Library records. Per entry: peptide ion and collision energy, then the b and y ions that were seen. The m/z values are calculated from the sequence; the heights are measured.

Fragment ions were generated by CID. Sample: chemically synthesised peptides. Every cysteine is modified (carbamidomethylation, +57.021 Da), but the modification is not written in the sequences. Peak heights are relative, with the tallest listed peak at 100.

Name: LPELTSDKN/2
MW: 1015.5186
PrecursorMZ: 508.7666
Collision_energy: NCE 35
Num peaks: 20
211.144 9 b2
232.111 2 y4++
261.156 10 y2
282.635 6 y5++
339.177 4 y6++
340.187 17 b3
376.183 14 y3
403.698 7 y7++
442.740 25 b8++
452.225 100 y8++
453.271 32 b4
463.215 15 y4
554.318 13 b5
564.262 24 y5
641.350 33 b6
677.346 23 y6
756.377 18 b7
806.389 22 y7
884.472 24 b8
903.442 12 y8

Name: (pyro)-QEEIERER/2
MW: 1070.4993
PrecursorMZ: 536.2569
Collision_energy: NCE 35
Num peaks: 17
175.119 39 y1
241.082 34 b2
295.156 4 y4++
304.162 28 y2
351.698 100 y5++
370.124 44 b3
384.680 2 b6++
416.220 60 y6++
449.201 2 b7++
460.263 20 y3
480.741 1 y7++
483.209 13 b4
589.305 7 y4
612.251 3 b5
702.389 1 y5
768.352 21 b6
897.395 73 b7

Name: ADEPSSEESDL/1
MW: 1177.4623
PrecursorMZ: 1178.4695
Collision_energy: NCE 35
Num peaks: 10
500.199 1 b5
587.231 3 b6
592.246 2 y5
679.278 4 y6
716.273 16 b7
845.316 39 b8
863.363 100 y8
932.348 23 b9
992.405 12 y9
1047.375 61 b10

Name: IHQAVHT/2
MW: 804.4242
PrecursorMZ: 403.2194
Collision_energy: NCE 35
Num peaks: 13
120.066 3 y1
251.150 100 b2
257.124 11 y2
343.690 74 b6++
346.677 94 y6++
356.193 3 y3
379.209 13 b3
427.230 13 y4
450.246 4 b4
549.314 18 b5
555.289 70 y5
686.373 4 b6
692.347 3 y6

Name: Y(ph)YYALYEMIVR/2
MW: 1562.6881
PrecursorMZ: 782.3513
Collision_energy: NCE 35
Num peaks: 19
274.187 6 y2
387.271 10 y3
407.100 29 b2
518.312 17 y4
570.164 24 b3
579.305 1 y9++
641.201 32 b4
647.354 72 y5
754.285 72 b5
810.418 100 y6
917.348 24 b6
923.502 41 y7
994.539 31 y8
1046.391 10 b7
1157.602 44 y9
1177.431 9 b8
1290.515 9 b9
1320.666 3 y10
1389.584 9 b10

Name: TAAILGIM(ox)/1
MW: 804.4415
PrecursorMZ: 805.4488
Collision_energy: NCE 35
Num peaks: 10
244.129 2 b3
279.137 5 y2
336.159 11 y3
357.213 11 b4
449.243 50 y4
470.297 28 b5
527.319 57 b6
562.327 20 y5
633.364 14 y6
640.403 100 b7

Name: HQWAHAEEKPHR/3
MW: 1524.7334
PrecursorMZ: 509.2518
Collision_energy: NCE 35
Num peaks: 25
175.119 6 y1
226.606 2 b3++
262.124 3 b4++
266.125 11 b2
269.166 5 y4++
330.654 18 b5++
333.688 11 y5++
366.172 6 b6++
409.231 26 y3
430.694 100 b7++
433.728 32 y7++
452.204 6 b3
495.215 18 b8++
523.241 9 b4
537.326 17 y4
559.262 11 b9++
607.789 5 b10++
630.815 58 y10++
660.300 8 b5
666.368 6 y5
676.318 26 b11++
694.845 25 y11++
795.411 5 y6
860.380 6 b7
866.448 9 y7

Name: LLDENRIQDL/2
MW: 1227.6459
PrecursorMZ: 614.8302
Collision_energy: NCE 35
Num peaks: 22
227.175 9 b2
247.129 14 y2
342.202 6 b3
371.198 3 b6++
375.187 11 y3
427.740 3 b7++
471.245 4 b4
488.271 6 y4
491.769 19 b8++
501.746 6 y8++
549.283 100 b9++
558.288 28 y9++
585.288 6 b5
644.373 2 y5
741.389 8 b6
758.416 6 y6
854.473 28 b7
887.458 7 y7
982.532 28 b8
1002.485 28 y8
1097.559 6 b9
1115.569 3 y9

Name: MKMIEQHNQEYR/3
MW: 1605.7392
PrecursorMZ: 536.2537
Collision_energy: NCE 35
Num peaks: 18
260.143 7 b2
338.182 15 y2
391.183 5 b3
423.696 3 y6++
449.717 2 b7++
467.225 2 y3
487.726 5 y7++
504.267 3 b4
506.739 3 b8++
552.247 5 y8++
595.283 3 y4
608.789 21 y9++
633.310 3 b5
635.289 12 b10++
674.309 100 y10++
709.326 6 y5
738.357 19 y11++
846.385 2 y6

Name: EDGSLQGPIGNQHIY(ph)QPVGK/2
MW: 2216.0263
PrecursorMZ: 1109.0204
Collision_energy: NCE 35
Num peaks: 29
400.255 17 y4
502.214 1 b5
528.314 3 y5
630.273 2 b6
660.808 1 y11++
765.877 8 y13++
771.344 12 y6
794.388 22 y14++
858.417 2 y15++
884.428 6 y7
897.431 3 b9
909.396 2 b16++
914.959 9 y16++
958.475 5 y17++
986.986 100 y18++
1007.457 7 b18++
1021.487 6 y8
1035.968 4 b19++
1044.499 7 y19++
1068.496 2 b11
1263.588 2 y10
1320.610 18 y11
1333.613 2 b13
1433.694 1 y12
1446.697 4 b14
1530.746 7 y13
1587.768 13 y14
1689.727 1 b15
1817.785 3 b16

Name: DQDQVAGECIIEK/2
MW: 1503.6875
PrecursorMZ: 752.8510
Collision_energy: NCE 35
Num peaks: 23
244.093 6 b2
276.155 8 y2
359.120 6 b3
389.239 13 y3
487.178 11 b4
502.324 8 y4
586.247 44 b5
631.308 3 y11++
657.284 30 b6
662.354 22 y5
695.338 3 y12++
714.305 4 b7
791.397 8 y6
843.348 12 b8
848.418 69 y7
919.455 100 y8
1003.379 3 b9
1018.524 25 y9
1116.463 11 b10
1146.582 6 y10
1229.547 16 b11
1261.609 14 y11
1358.589 10 b12